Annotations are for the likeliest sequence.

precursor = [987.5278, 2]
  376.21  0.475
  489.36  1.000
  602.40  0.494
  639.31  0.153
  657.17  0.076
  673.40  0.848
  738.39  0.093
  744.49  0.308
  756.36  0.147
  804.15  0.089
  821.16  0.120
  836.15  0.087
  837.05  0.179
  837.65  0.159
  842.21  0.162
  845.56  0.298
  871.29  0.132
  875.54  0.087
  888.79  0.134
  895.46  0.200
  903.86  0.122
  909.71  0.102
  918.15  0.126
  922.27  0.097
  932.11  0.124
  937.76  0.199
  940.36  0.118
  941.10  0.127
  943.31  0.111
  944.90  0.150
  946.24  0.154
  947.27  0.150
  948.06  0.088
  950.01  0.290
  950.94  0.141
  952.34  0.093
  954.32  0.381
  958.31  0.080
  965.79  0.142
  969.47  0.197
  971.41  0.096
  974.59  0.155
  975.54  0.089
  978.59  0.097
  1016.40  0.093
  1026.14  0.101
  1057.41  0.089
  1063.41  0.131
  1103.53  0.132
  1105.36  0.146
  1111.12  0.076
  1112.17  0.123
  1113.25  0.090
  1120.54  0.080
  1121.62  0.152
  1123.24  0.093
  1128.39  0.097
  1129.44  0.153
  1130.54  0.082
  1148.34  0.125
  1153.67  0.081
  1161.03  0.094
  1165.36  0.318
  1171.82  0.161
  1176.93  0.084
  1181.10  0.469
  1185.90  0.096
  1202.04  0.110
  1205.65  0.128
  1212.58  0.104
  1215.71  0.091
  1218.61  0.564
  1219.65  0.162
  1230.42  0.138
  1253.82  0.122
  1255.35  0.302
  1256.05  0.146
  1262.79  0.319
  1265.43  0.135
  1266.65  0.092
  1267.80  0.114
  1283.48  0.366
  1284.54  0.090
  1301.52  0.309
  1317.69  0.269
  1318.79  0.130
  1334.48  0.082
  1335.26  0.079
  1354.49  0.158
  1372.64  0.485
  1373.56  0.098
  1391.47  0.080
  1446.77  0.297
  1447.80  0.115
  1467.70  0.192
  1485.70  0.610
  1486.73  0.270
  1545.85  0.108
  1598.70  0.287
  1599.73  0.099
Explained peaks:
m/z 376.21: y1 +K(tmt)
m/z 489.36: y2 +L
m/z 602.40: y3 +I
m/z 673.40: y4 +A
m/z 744.49: y5 +A
m/z 845.56: y6 +T
m/z 974.59: y7 +E
m/z 1103.53: y8 +E
m/z 1218.61: y9 +D
m/z 1317.69: y10 +V
m/z 1446.77: y11 +E
m/z 1545.85: y12 +V
m/z 657.17: b6
m/z 756.36: b7 +V
m/z 871.29: b8 +D
m/z 1129.44: b10 +EE
m/z 1230.42: b11 +T
m/z 1301.52: b12 +A
m/z 1372.64: b13 +A
m/z 1485.70: b14 +I
m/z 1598.70: b15 +L
m/z 639.31: b6-H2O
m/z 738.39: b7-H2O
m/z 1212.58: b11-H2O
m/z 1283.48: b12-H2O
m/z 1354.49: b13-H2O
m/z 1467.70: b14-H2O
m/z 978.59: precursor-H2O^2+
m/z 975.54: y7 iso1
m/z 1130.54: b10 iso1
m/z 1219.65: y9 iso1
m/z 1284.54: b12-H2O iso1
m/z 1318.79: y10 iso1
m/z 1373.56: b13 iso1
m/z 1447.80: y11 iso1
m/z 1486.73: b14 iso1
m/z 1599.73: b15 iso1
Candidates:
- EGEIVEVDEETAAILK(tmt) (confidence 99%)
Chemical formula: C83[13C]4H145N18[15N]O32; Theoretical neutral mass: 1973.0408 Da; Explained intensity: 52%; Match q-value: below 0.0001; Precursor neutral mass: 1973.041 Da

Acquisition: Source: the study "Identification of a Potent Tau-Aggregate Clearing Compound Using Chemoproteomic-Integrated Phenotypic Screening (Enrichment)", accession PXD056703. The sample under study is from Homo sapiens. Sample conditions: strain: SH-SY5Y; material: cell lysate; extract: streptavidin enrichment of probe-labelled proteins. The peptides come from proteins digested with trypsin. Spectra from Orbitrap Fusion Lumos, fragmentation method CID. Fragment tolerance: 0.5 m/z.